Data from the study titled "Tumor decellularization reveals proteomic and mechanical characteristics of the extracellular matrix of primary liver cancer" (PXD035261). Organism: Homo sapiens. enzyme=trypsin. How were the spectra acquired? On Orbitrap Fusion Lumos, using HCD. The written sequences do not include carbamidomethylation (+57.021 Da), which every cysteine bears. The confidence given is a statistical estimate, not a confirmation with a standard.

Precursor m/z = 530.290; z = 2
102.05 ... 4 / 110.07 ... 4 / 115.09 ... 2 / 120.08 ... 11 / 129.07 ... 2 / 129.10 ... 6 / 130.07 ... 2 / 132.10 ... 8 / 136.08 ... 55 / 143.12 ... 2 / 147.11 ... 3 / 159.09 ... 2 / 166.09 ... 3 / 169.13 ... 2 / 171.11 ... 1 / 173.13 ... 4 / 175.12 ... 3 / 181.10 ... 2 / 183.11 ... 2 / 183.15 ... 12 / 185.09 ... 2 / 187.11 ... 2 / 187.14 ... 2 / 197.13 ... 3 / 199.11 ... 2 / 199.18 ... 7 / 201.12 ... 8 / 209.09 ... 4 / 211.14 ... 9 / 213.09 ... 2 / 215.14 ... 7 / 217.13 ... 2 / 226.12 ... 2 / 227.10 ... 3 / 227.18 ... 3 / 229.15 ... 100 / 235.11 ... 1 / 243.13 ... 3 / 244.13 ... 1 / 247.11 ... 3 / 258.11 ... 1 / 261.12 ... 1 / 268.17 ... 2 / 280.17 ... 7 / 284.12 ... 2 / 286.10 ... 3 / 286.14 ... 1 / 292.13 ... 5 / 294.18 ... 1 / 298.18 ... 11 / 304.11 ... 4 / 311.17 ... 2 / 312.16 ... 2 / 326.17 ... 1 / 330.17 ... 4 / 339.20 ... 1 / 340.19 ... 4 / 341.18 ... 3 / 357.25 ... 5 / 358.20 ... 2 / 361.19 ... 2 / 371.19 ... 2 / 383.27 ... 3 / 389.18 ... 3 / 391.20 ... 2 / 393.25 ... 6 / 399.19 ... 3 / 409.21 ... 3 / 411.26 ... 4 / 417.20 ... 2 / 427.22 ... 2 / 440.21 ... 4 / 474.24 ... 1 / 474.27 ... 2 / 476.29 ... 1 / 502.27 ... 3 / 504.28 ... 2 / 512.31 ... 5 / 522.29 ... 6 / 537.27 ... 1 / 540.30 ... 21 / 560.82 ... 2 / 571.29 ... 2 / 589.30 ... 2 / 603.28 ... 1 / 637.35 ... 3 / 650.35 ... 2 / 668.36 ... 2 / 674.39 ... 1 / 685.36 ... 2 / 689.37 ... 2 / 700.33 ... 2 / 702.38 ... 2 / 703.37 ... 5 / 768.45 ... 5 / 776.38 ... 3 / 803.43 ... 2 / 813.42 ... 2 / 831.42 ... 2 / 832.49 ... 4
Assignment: GAYPLSIEPI
Estimated confidence: 0.99
Chemical formula: C50H78N10O15 | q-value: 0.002 | From protein: Ceruloplasmin (CP, P00450) | Protein's organism: Homo sapiens | Cleavage: one end was not made by the enzyme
Peaks accounted for:
229.15	y2
136.08	Imm-Y
540.30	y5-H2O
298.18	internal PLS
211.14	y2-H2O
201.12	internal LS
132.10	y1
215.14	internal IE-CO
280.17	internal PLS-H2O
292.13	b3
768.45	y7
340.19	y3-H2O
411.26	internal PLSI
209.09	internal EP-H2O
330.17	internal SIE
173.13	internal LS-CO
102.05	Imm-E
502.27	b5
389.18	b4
227.10	internal EP
637.35	internal PLSIEP
243.13	internal IE
813.42	b8-H2O
427.22	internal SIEP
803.43	a8
358.20	y3
129.07	b2
831.42	b8
589.30	b6
571.29	b6-H2O
361.19	a4
702.38	b7
199.11	internal EP-CO
183.11	internal LS-H2O
474.27	a5
312.16	internal SIE-H2O
235.11	internal AY
261.12	internal YP
674.39	a7